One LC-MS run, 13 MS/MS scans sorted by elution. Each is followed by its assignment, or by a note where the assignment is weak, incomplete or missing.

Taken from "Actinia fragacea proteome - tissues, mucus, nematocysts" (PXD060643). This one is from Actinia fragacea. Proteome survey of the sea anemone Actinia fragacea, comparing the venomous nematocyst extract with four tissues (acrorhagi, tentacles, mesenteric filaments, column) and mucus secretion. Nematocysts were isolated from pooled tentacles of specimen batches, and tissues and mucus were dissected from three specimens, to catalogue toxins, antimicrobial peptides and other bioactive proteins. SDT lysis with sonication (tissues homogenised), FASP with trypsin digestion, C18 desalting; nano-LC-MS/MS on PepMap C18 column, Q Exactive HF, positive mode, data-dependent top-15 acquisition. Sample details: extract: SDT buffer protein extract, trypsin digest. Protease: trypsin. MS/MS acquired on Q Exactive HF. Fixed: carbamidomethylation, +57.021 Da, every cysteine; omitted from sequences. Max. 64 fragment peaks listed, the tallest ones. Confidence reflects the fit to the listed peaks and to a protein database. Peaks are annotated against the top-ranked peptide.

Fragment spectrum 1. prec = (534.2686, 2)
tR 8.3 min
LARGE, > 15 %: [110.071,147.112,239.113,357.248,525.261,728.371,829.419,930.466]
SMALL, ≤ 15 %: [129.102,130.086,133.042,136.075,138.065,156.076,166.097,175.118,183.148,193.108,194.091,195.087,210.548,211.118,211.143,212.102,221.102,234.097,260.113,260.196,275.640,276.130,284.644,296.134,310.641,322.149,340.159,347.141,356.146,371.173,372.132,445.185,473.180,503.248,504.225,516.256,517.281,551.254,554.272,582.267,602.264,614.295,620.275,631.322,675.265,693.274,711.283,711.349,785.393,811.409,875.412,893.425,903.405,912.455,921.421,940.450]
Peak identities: 147.11 = y1 +K | 260.20 = y2 +I | 357.25 = y3 +P | 517.28 = y4 +C | 631.32 = y5 +N | 728.37 = y6 +P | 829.42 = y7 +T | 930.47 = y8 +T | 239.11 = b2 +HT | 340.16 = b3 +T | 551.25 = b5 +PN | 276.13 = b5 2+ | 711.28 = b6 +C | 356.15 = b6 2+ | 921.42 = b8 +PI | 129.10 = y1-H2O | 130.09 = y1-NH3 | 614.30 = y5-NH3 | 711.35 = y6-NH3 | 811.41 = y7-H2O | 912.46 = y8-H2O | 221.10 = b2-H2O | 322.15 = b3-H2O | 693.27 = b6-H2O | 347.14 = b6-H2O 2+ | 903.41 = b8-H2O | 211.12 = a2 | 893.43 = a8 | 525.26 = prec-H2O 2+ | 183.15 = int(PI-CO) | 211.14 = int(PI) | 212.10 = int(PN) | 371.17 = int(CPI) | 372.13 = int(PNC) | 473.18 = int(TPNC) | 582.27 = int(PNCPI) | 110.07 = immonium H | 133.04 = immonium C(cam)
Peptide: HTTPNCPIK, 99%
Error: -0.3 ppm
Intensity explained: 81%
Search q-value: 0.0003
Protein: Uncharacterized protein LOC116305672 (LOC116305672, A0A6P8IWP5)

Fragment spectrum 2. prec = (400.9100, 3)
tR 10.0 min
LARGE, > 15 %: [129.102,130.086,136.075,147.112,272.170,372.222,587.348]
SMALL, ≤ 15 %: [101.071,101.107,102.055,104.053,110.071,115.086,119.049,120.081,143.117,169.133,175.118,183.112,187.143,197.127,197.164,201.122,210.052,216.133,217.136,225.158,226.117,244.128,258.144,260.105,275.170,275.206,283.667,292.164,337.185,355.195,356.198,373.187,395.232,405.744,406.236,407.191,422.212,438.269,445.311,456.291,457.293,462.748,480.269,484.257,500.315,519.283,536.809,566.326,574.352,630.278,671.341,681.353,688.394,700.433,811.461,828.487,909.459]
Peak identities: 147.11 = y1 +K | 275.17 = y2 +Q | 372.22 = y3 +P | 500.32 = y4 +K | 587.35 = y5 +S | 700.43 = y6 +I | 828.49 = y7 +Q | 480.27 = y8 2+ +M | 536.81 = y9 2+ +L | 129.10 = y1-H2O | 130.09 = y1-NH3 | 258.14 = y2-NH3 | 355.20 = y3-NH3 | 811.46 = y7-NH3 | 405.74 = y7-H2O 2+ | 406.24 = y7-NH3 2+ | 225.16 = b2-NH3 | 356.20 = b3-NH3 | 484.26 = b4-NH3 | 101.11 = a1 | 395.23 = prec-NH3 3+ | 373.19 = int(LMQ) | 101.07 = immonium Q | 104.05 = immonium M
Peptide: KLMQISKPQK, 99%
Error: +1.8 ppm
Intensity explained: 50%
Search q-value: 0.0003
Protein: Large ribosomal subunit protein eL34 (LOC116286482, A0A6P8GX75)

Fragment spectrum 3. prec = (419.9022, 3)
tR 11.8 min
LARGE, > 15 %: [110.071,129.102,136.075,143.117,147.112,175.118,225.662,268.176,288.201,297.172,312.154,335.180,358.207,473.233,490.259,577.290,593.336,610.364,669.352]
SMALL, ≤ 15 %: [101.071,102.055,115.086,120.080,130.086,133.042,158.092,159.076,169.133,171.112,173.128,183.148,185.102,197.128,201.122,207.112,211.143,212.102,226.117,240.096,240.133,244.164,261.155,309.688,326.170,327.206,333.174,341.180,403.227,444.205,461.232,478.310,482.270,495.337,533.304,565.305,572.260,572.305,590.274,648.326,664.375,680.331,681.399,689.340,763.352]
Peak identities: 175.12 = y1 +R | 288.20 = y2 +I | 403.23 = y3 +D | 490.26 = y4 +S | 577.29 = y5 +S | 648.33 = y6 +A | 763.35 = y7 +D | 495.34 = b4 | 610.36 = b5 +D | 681.40 = b6 +A | 158.09 = y1-NH3 | 473.23 = y4-NH3 | 268.18 = b2-NH3 | 478.31 = b4-NH3 | 593.34 = b5-NH3 | 297.17 = b5-NH3 2+ | 664.38 = b6-NH3 | 326.17 = int(PLD) | 482.27 = int(RPLD)
Peptide: KRPLDASSDIR, 99%
Error: +0.9 ppm
Intensity explained: 39%
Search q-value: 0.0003
Protein: RNA-binding protein Nova-1-like isoform X1 (LOC116301726, A0A6P8IIV0)

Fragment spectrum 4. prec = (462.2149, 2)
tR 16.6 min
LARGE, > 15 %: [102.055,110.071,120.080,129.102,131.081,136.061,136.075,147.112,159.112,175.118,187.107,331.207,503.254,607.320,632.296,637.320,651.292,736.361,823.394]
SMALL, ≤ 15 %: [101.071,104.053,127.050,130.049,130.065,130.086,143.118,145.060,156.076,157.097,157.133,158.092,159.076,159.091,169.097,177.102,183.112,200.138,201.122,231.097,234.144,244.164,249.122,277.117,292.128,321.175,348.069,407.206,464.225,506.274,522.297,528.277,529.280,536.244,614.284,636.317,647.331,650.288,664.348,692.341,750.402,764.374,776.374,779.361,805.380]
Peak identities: 175.12 = y1 +R | 331.21 = y3 +GV | 503.25 = y5 +GD | 632.30 = y6 +E | 779.36 = y7 +F | 145.06 = b2 +SG | 292.13 = b3 +F | 158.09 = y1-NH3 | 614.28 = y6-H2O | 127.05 = b2-H2O | 102.06 = immonium E | 120.08 = immonium F
Peptide: SGFEGDGVR, 80%

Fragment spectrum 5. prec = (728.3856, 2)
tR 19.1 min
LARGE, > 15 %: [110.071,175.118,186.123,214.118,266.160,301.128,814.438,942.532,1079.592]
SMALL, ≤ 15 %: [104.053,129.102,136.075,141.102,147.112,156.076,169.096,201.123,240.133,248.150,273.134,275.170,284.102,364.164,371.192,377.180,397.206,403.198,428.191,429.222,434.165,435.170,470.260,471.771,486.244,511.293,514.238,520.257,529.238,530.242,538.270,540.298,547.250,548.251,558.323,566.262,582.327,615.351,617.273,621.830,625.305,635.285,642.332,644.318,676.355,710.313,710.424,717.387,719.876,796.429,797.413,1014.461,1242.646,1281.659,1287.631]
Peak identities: 175.12 = y1 +R | 717.39 = y6 | 814.44 = y7 +P | 942.53 = y8 +K | 471.77 = y8 2+ | 1079.59 = y9 +H | 540.30 = y9 2+ | 1242.65 = y10 +Y | 621.83 = y10 2+ | 214.12 = b2 +NV | 377.18 = b3 +Y | 514.24 = b4 +H | 642.33 = b5 +K | 1281.66 = b11 | 796.43 = y7-H2O | 797.41 = y7-NH3 | 625.31 = b5-NH3 | 186.12 = a2 | 486.24 = a4 | 719.88 = prec-NH3 2+ | 201.12 = int(SI) | 266.16 = int(HK) | 273.13 = int(YH-CO) | 301.13 = int(YH) | 429.22 = int(YHK) | 110.07 = immonium H | 136.08 = immonium Y
Peptide: NVYHKPSINLDR, 99%
Error: -4.4 ppm
Intensity explained: 76%
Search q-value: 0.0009
Protein: Large ribosomal subunit protein uL15 (LOC116293850, A0A6P8HX90)

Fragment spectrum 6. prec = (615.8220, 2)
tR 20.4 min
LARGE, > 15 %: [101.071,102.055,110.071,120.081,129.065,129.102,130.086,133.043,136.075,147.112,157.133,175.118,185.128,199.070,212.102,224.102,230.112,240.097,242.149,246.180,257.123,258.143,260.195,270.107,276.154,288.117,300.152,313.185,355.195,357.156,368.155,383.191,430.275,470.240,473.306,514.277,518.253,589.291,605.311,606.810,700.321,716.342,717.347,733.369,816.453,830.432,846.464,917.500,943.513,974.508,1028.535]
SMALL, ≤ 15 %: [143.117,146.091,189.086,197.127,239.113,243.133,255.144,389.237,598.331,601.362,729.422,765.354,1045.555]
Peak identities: 147.11 = y1 +K | 276.15 = y2 +E | 518.25 = y4 +NQ | 589.29 = y5 +A | 717.35 = y6 +Q | 830.43 = y7 +L | 943.51 = y8 +L | 288.12 = b3 +ESA | 129.10 = y1-H2O | 130.09 = y1-NH3 | 258.14 = y2-H2O | 700.32 = y6-NH3 | 199.07 = b2-H2O | 270.11 = b3-H2O | 383.19 = b4-H2O | 102.06 = a1 | 189.09 = a2 | 606.81 = prec-H2O 2+ | 313.19 = int(LQA) | 101.07 = immonium Q
Peptide: ESALLQANQEK, 99%
Error: +3.5 ppm
Intensity explained: 42%
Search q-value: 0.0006
Protein: Rootletin-like isoform X1 (LOC116290534, A0A6P8HCS5)

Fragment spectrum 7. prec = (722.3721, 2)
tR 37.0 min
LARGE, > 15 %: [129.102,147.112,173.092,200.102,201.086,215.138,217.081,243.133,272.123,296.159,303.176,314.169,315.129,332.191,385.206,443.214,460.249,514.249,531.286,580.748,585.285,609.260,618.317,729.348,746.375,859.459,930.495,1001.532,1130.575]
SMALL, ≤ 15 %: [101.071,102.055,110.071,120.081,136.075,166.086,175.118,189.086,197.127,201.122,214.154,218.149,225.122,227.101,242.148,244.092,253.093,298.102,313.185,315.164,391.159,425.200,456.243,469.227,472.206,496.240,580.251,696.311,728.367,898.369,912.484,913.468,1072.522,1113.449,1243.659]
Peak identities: nothing assigned
Peptide: unidentified

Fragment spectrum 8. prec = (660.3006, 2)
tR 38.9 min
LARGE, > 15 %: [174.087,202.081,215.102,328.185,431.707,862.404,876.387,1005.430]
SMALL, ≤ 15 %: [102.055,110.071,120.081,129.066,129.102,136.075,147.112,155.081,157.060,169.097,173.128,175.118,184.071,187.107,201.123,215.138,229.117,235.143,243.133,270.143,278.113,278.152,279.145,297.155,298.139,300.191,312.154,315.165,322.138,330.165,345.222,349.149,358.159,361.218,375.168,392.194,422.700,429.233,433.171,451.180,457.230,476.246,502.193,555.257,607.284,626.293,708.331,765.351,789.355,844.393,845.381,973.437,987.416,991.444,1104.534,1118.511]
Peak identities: 147.11 = y1 +K | 278.15 = y2 +M | 392.19 = y3 +N | 555.26 = y4 +Y | 626.29 = y5 +A | 789.36 = y6 +Y | 876.39 = y7 +S | 1005.43 = y8 +E | 1118.51 = y9 +L | 202.08 = b2 +NS | 315.17 = b3 +L | 129.10 = y1-H2O | 375.17 = y3-NH3 | 987.42 = y8-H2O | 184.07 = b2-H2O | 297.16 = b3-H2O | 298.14 = b3-NH3 | 174.09 = a2 | 312.15 = int(SLE-H2O) | 322.14 = int(SYA) | 330.17 = int(SLE) | 349.15 = int(AYN) | 451.18 = int(ESYA) | 102.06 = immonium E | 136.08 = immonium Y
Peptide: NSLESYAYNMK, 99%
Error: +0.2 ppm
Intensity explained: 40%
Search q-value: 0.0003
Protein: Heat shock cognate 71 kDa protein (LOC116288647, A0A6P8HFH9)

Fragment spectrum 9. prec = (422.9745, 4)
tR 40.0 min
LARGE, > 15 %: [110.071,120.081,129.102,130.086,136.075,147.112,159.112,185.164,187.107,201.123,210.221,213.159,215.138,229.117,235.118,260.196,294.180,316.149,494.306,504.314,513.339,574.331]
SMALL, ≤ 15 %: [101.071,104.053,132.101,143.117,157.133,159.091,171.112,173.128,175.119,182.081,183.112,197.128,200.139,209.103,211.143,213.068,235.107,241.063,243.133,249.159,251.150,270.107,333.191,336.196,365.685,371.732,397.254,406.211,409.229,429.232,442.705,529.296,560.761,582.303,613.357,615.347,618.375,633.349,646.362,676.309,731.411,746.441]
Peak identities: 147.11 = y1 +K | 260.20 = y2 +L | 397.25 = y3 +H | 494.31 = y4 +P | 582.30 = y10 2+ | 187.11 = b2 +SV | 316.15 = b3 +E | 429.23 = b4 +L | 129.10 = y1-H2O | 130.09 = y1-NH3 | 159.11 = a2 | 270.11 = int(PGD) | 110.07 = immonium H | 120.08 = immonium F
Peptide: SVELPGDFNVHPHLK, 99%
Error: +0.4 ppm
Intensity explained: 42%
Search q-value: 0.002
Protein: Probable 2-oxoglutarate dehydrogenase E1 component DHKTD1, mitochondrial (LOC116286237, A0A6P8H766)

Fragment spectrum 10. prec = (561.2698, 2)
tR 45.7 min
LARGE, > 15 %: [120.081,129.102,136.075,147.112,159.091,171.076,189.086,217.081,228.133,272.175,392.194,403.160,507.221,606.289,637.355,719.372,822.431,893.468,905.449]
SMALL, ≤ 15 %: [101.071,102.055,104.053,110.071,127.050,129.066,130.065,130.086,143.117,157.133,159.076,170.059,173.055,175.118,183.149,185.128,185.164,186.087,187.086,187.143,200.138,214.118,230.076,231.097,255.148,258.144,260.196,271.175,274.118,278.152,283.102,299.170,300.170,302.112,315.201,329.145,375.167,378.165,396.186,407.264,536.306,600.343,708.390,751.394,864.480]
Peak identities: nothing assigned
Peptide: none found

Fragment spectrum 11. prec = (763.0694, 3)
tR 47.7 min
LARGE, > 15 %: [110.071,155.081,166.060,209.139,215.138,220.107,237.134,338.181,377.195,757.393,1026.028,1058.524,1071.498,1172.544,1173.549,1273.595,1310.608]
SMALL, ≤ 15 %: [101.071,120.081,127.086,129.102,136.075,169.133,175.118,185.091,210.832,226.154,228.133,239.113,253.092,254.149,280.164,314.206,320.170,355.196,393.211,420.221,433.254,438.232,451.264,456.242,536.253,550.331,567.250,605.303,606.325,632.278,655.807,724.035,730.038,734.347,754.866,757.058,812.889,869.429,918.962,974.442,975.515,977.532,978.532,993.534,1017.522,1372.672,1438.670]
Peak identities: 175.12 = y1 +R | 377.20 = y3 +AM | 605.30 = y5 +LD | 734.35 = y6 +E | 1058.52 = y9 +PNI | 1173.55 = y10 +D | 1310.61 = y11 +H | 655.81 = y11 2+ | 1438.67 = y12 +Q | 812.89 = y14 2+ +SV | 869.43 = y15 2+ +I | 918.96 = y16 2+ +V | 1026.03 = y18 2+ +TI | 730.04 = y19 3+ +H | 237.13 = b2 +VH | 338.18 = b3 +T | 451.26 = b4 +I | 550.33 = b5 +V | 1017.52 = y18-NH3 2+ | 320.17 = b3-H2O | 433.25 = b4-H2O | 606.33 = b11-H2O 2+ | 209.14 = a2 | 757.06 = prec-H2O 3+ | 757.39 = prec-NH3 3+ | 215.14 = int(TI) | 228.13 = int(VQ) | 239.11 = int(HT) | 253.09 = int(HD) | 314.21 = int(TIV) | 101.07 = immonium Q | 110.07 = immonium H
Peptide: VHTIVISVQHDPNIELDAMR, 99%
Error: +3.2 ppm
Intensity explained: 57%
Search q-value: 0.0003
Protein: S-adenosylmethionine synthase (LOC116303935, A0A6P8IT12)

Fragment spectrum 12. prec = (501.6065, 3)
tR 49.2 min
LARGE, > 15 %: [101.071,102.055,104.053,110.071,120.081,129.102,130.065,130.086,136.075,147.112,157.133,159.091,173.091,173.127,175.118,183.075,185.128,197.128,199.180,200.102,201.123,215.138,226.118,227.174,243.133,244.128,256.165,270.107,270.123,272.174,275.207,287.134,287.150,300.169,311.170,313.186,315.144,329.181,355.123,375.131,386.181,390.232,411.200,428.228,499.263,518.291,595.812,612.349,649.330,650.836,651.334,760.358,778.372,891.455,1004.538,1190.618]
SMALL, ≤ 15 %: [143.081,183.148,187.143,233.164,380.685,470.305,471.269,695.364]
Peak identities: 147.11 = y1 +K | 275.21 = y2 +K | 390.23 = y3 +D | 518.29 = y5 +GA | 649.33 = y6 +M | 778.37 = y7 +E | 891.46 = y8 +L | 1004.54 = y9 +L | 1190.62 = y10 +W | 595.81 = y10 2+ | 695.36 = y12 2+ +AQ | 185.13 = b2 +IA | 313.19 = b3 +Q | 499.26 = b4 +W | 612.35 = b5 +L | 129.10 = y1-H2O | 130.09 = y1-NH3 | 760.36 = y7-H2O | 380.69 = y7-H2O 2+ | 650.84 = y11-H2O 2+ | 651.33 = y11-NH3 2+ | 157.13 = a2 | 471.27 = a4 | 199.18 = int(LL-CO) | 200.10 = int(AQ) | 215.14 = int(LE-CO) | 227.17 = int(LL) | 243.13 = int(LE) | 244.13 = int(DK) | 272.17 = int(WL-CO) | 287.15 = int(QW-CO) | 300.17 = int(WL) | 315.14 = int(QW) | 375.13 = int(MGAD) | 386.18 = int(AQW) | 428.23 = int(QWL) | 101.07 = immonium Q | 102.06 = immonium E | 104.05 = immonium M | 159.09 = immonium W
Peptide: IAQWLLEMGADKK, 99%
Error: +0.9 ppm
Intensity explained: 71%
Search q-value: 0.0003
Protein: Myotrophin-like (LOC116307112, A0A6P8J7P5)

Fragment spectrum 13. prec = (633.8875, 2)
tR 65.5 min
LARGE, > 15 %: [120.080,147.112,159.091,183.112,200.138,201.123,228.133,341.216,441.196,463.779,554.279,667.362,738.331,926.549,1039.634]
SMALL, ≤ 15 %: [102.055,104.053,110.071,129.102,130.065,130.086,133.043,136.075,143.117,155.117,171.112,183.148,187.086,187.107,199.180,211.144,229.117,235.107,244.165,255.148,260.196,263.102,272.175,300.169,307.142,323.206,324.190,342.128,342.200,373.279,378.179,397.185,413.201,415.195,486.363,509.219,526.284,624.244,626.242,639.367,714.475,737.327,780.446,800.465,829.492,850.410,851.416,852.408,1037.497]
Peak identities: 147.11 = y1 +K | 260.20 = y2 +L | 373.28 = y3 +L | 486.36 = y4 +I | 714.48 = y6 +EV | 829.49 = y7 +D | 926.55 = y8 +P | 463.78 = y8 2+ | 1039.63 = y9 +L | 228.13 = b2 +NI | 341.22 = b3 +L | 129.10 = y1-H2O | 130.09 = y1-NH3 | 323.21 = b3-H2O | 324.19 = b3-NH3 | 200.14 = a2 | 183.15 = int(LP-CO) | 201.12 = int(EV-CO) | 211.14 = int(LP) | 229.12 = int(EV) | 342.13 = int(PDE) | 342.20 = int(EVI) | 441.20 = int(PDEV) | 554.28 = int(PDEVI) | 667.36 = int(PDEVIL) | 102.06 = immonium E
Peptide: NILPDEVILLK, 99%
Error: +0.8 ppm
Intensity explained: 59%
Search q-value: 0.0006
Protein: Adenylate kinase 9-like (LOC116308064, A0A6P8JCG9)